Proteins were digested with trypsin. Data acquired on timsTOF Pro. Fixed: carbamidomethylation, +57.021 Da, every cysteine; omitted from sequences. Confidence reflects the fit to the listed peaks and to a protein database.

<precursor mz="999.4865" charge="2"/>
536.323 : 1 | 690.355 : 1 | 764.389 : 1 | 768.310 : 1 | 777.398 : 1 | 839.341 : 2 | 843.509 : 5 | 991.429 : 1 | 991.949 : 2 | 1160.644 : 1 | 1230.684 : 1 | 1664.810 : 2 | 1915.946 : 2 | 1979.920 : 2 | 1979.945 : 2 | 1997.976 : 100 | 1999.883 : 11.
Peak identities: 536.323 = y4; 843.509 = y7 +PPI; 1230.684 = y11; 764.389 = y13++ +CH; 768.310 = b7; 839.341 = b8 +A; 1997.976 = p
Ranking:
- ANIGDCHAMGQPPITFIR, strong
PTMs: only the fixed ones
Formula: C86H136N26O25S2
Calculated monoisotopic mass: 1996.9611 Da
Error: -1.3 ppm
Intensity explained: 81%
Bonds covered: 5 of 17
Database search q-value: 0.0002
Observed mass: 1996.958 Da